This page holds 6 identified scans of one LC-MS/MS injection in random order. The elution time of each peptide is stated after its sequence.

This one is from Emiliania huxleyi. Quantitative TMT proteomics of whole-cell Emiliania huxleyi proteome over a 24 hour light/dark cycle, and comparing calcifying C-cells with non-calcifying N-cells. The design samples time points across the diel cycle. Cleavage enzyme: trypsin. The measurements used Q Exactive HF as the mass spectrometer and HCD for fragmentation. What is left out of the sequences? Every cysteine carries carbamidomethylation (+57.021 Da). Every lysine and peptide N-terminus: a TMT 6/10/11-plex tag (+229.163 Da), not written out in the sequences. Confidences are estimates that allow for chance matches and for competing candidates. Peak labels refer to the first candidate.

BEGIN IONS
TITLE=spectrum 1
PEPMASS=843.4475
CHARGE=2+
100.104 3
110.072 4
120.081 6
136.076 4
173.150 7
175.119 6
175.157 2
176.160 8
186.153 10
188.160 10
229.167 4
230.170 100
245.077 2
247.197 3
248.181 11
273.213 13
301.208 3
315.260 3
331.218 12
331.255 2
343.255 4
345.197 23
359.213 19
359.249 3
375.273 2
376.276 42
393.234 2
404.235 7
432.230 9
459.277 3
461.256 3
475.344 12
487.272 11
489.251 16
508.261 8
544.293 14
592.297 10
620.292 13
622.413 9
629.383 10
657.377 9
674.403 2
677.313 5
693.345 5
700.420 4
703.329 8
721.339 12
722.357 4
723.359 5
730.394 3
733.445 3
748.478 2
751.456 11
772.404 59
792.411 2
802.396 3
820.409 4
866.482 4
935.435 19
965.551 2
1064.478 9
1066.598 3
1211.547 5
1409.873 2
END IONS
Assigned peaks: 120.08 -> imm. F; 230.17 -> cleaved tag; 345.20 -> b1; 359.25 -> y1-NH3; 376.28 -> y1; 404.24 -> a2; 432.23 -> b2; 461.26 -> a3; 475.34 -> y2; 489.25 -> b3; 592.30 -> a4; 620.29 -> b4; 622.41 -> y3; 693.35 -> a5; 703.33 -> b5-H2O; 721.34 -> b5; 733.45 -> y4-H2O; 751.46 -> y4; 792.41 -> a6; 802.40 -> b6-H2O; 820.41 -> b6; 866.48 -> y5; 935.44 -> b7; 965.55 -> y6; 1064.48 -> b8; 1066.60 -> y7; 1211.55 -> b9
Possible identities:
1. DSGMTVDEFVK | almost certain, 99%
Elution time: 148.7 minutes

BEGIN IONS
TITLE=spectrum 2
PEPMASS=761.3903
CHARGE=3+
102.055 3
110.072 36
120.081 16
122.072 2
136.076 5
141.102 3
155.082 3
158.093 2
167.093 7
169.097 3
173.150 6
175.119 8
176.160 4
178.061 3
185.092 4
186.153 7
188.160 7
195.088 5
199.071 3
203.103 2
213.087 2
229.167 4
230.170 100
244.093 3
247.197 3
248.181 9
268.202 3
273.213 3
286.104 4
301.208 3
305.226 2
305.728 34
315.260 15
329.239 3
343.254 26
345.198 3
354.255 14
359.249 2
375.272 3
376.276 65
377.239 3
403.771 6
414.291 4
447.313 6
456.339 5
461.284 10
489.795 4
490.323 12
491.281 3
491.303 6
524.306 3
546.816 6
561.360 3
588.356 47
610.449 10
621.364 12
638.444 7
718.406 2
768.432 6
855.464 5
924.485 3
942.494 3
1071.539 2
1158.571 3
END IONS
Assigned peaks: 102.06 -> imm. E; 110.07 -> imm. H; 120.08 -> imm. F; 167.09 -> int(GH-CO); 185.09 -> int(PD-CO); 195.09 -> int(GH); 213.09 -> int(PD); 230.17 -> cleaved tag; 244.09 -> int(NE); 315.26 -> a1; 343.25 -> b1; 359.25 -> y1-NH3; 376.28 -> y1; 490.32 -> b2; 491.30 -> y2; 588.36 -> y3; 621.36 -> b3; 768.43 -> b4; 855.46 -> b5; 924.49 -> b6-H2O; 942.49 -> b6; 1071.54 -> b7; 1158.57 -> b8
Possible identities:
1. IFMFSSESVNEGHPDK | almost certain, 99%
Elution time: 158.7 minutes

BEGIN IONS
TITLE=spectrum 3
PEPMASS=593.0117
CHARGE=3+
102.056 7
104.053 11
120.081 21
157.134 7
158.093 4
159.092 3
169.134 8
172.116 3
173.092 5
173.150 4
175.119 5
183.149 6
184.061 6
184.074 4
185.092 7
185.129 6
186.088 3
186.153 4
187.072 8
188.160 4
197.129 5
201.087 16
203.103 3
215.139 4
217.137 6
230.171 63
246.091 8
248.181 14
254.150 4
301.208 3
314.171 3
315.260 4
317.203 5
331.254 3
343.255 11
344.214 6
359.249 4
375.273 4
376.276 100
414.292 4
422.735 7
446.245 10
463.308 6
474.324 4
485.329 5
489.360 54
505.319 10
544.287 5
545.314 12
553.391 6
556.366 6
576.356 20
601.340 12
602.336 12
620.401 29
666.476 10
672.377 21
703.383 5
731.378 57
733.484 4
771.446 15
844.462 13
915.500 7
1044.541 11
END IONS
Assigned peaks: 102.06 -> imm. E; 104.05 -> imm. M; 157.13 -> int(IA-CO); 173.09 -> int(AE-CO); 185.13 -> int(IA); 187.07 -> int(GE); 201.09 -> int(AE); 230.17 -> cleaved tag; 314.17 -> int(EIA); 317.20 -> b1; 359.25 -> y1-NH3; 376.28 -> y1; 446.25 -> b2; 489.36 -> y2; 545.31 -> b3; 602.34 -> b4; 620.40 -> y3; 703.38 -> a5; 731.38 -> b5; 733.48 -> y4; 844.46 -> b6; 915.50 -> b7; 1044.54 -> b8
Possible identities:
1. SEVGEIAEIMLK | almost certain, 99%
Elution time: 214.5 minutes

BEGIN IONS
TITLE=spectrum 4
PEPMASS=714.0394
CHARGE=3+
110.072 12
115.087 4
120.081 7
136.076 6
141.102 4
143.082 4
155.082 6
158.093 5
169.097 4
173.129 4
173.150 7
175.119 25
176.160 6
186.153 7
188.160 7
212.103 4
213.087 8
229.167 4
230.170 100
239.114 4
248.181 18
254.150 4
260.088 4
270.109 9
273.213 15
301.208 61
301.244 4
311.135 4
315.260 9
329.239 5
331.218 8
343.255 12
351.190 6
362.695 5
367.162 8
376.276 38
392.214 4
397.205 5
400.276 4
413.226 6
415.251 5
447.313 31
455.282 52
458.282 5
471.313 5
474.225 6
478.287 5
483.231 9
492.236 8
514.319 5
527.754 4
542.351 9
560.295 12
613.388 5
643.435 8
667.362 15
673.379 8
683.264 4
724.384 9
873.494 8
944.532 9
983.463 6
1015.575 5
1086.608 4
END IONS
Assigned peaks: 110.07 -> imm. H; 120.08 -> imm. F; 158.09 -> y1-NH3; 175.12 -> y1; 230.17 -> cleaved tag; 260.09 -> int(DGS); 270.11 -> int(GPD); 273.21 -> a1; 301.21 -> b1; 367.16 -> int(PGPD); 413.23 -> y3; 455.28 -> b3; 560.30 -> y4; 667.36 -> b5; 673.38 -> y5; 724.38 -> b6; 873.49 -> y7; 944.53 -> y8; 983.46 -> b9; 1015.58 -> y9; 1086.61 -> y10
Possible identities:
1. APGPDGSDGAAAASLLFTHR | almost certain, 99%
Elution time: 149.8 minutes

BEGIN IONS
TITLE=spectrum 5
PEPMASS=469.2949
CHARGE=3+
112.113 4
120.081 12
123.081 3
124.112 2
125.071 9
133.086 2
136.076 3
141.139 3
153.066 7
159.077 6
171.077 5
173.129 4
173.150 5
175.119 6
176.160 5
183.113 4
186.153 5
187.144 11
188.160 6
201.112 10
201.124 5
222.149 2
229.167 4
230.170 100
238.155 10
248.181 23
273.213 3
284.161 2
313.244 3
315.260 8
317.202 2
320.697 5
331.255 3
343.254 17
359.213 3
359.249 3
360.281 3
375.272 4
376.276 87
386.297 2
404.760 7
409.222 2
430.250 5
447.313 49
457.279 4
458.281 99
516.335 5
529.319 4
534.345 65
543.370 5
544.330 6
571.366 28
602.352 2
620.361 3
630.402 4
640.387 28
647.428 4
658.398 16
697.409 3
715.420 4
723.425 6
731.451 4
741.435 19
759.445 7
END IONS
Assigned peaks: 159.08 -> int(SA); 173.13 -> int(LS-CO); 183.11 -> int(LS-H2O); 201.12 -> int(LS); 230.17 -> cleaved tag; 315.26 -> a1; 343.25 -> b1; 359.25 -> y1-NH3; 376.28 -> y1; 447.31 -> y2; 458.28 -> b2; 516.34 -> y3-H2O; 534.35 -> y3; 543.37 -> a3; 571.37 -> b3; 630.40 -> y4-NH3; 640.39 -> b4-H2O; 647.43 -> y4; 658.40 -> b4; 731.45 -> y5-NH3; 741.44 -> b5-H2O; 759.45 -> b5
Possible identities:
1. LDLSTLSAK | almost certain, 99%
Elution time: 162.8 minutes

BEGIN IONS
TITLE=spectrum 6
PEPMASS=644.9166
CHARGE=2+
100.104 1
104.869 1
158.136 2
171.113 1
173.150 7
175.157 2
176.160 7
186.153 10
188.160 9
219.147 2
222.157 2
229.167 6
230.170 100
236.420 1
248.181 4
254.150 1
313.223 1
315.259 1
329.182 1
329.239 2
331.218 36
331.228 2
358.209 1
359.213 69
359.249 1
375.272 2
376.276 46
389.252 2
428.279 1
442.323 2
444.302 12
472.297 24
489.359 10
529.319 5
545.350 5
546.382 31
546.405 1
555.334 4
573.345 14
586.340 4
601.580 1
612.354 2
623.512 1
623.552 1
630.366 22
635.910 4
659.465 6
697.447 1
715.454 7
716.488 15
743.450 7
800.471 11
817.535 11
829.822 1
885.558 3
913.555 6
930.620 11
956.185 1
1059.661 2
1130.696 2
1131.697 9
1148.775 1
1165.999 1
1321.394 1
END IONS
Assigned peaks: 171.11 -> int(GL); 230.17 -> cleaved tag; 329.18 -> int(TGLG); 331.22 -> a1; 359.21 -> b1; 359.25 -> y1-NH3; 376.28 -> y1; 444.30 -> a2; 472.30 -> b2; 489.36 -> y2; 545.35 -> a3; 546.38 -> y3; 555.33 -> b3-H2O; 573.35 -> b3; 612.35 -> b4-H2O; 630.37 -> b4; 635.91 -> precursor-H2O++; 659.47 -> y4; 715.45 -> a5; 716.49 -> y5; 743.45 -> b5; 800.47 -> b6; 817.54 -> y6; 885.56 -> a7; 913.56 -> b7; 930.62 -> y7
Possible identities:
1. ELTGLGLK | almost certain, 99%
Elution time: 142.4 minutes